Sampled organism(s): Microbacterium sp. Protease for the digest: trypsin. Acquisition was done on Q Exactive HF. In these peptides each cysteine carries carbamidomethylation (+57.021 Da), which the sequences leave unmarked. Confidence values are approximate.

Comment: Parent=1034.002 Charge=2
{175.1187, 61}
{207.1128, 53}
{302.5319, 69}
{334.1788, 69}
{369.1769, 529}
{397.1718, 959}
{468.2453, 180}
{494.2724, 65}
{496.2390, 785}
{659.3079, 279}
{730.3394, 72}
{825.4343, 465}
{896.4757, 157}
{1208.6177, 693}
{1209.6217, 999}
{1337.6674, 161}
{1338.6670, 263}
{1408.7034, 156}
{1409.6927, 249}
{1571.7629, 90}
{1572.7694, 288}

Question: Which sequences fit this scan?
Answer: [Gln->pyro-Glu]-QADVVYAEPTNAPPHGYVR (confidence 0.99)

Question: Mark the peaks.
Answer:
mz,ion
1209.6217,y11 iso1
397.1718,b4
496.2390,b5
1208.6177,y11
369.1769,a4
825.4343,y7
659.3079,b6
1338.6670,y12 iso1
468.2453,a5
1337.6674,y12
896.4757,y8
1408.7034,y13
1571.7629,y14
730.3394,b7
334.1788,int. VYA
494.2724,y4
175.1187,y1